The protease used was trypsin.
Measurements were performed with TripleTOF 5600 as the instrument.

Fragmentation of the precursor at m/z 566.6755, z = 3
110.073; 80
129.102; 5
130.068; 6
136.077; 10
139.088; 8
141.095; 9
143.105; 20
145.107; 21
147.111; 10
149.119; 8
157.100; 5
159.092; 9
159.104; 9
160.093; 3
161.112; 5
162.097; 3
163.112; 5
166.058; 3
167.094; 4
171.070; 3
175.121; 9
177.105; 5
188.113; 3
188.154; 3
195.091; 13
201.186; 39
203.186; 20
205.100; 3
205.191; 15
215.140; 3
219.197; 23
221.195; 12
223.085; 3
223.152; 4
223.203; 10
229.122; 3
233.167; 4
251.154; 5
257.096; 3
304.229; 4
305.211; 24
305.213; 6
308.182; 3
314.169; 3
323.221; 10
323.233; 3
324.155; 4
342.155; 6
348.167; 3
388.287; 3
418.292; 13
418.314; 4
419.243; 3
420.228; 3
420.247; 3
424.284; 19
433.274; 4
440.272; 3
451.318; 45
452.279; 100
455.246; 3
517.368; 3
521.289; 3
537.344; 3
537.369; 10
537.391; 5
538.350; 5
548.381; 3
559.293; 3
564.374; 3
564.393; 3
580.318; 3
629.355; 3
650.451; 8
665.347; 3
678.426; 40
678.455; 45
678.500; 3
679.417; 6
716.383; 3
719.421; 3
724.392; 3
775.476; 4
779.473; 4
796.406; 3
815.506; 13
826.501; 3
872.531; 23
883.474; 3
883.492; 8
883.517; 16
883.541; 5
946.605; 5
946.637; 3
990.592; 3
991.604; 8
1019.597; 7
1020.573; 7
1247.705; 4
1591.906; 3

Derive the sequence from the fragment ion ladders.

Precursor at m/z 566.6755 and 3+, hence neutral mass 1697.005 Da.

Stepping through the y ions from the C-terminus, beginning from water plus a proton (19.018):
y1 451.318: +432.300 = K(+304.21)
y3 679.417: +228.099 = perhaps D + L/I, or E + V, or M + P, or N + N (order unknown)
y4 826.501: +147.084 = F
y5 883.517: +57.016 = G
y6 1020.573: +137.056 = H
Difference between MH+ and the last y ion: 677.44 = a stretch of undetermined residues

b-ion ladder, read starting at the N-terminus, from a single proton (1.007):
b1 452.279: +451.272 = F with the terminal +304.21
b3 678.455: +226.176 = a mass that would fit L/I + L/I
b4 815.506: +137.051 = H
b5 872.531: +57.025 = G
b6 1019.597: +147.066 = F
b8 1247.705: +228.108 = perhaps D + L/I, or E + V, or M + P (order unknown)
What remains between the final b ion and the whole peptide (MH+, less water)? 432.30 = K(+304.21)

These singly charged ions give only part of the sequence: (itraq8)-F[226.176 Da]HGF[228.108 Da]K(itraq8).

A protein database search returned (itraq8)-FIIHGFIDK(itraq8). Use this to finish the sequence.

- II: calculated 226.168, observed 226.176
- ID: calculated 228.111, observed 228.108
Peptide mass: 1697.013 Da (calculated).

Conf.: 0.99
Interpreted peaks:
| m/z | ion |
|---|---|
| 451.318 | y1 |
| 679.417 | y3 |
| 826.501 | y4 |
| 883.517 | y5 |
| 1020.573 | y6 |
| 452.279 | b1 |
| 678.455 | b3 |
| 815.506 | b4 |
| 872.531 | b5 |
| 1019.597 | b6 |
| 1247.705 | b8 |
| 424.284 | a1 |
| 537.369 | a2 |
| 650.451 | a3 |
| 991.604 | a6 |
| 342.155 | internal HGF |
| 110.073 | imm(H) |
| 305.213 | cleaved tag |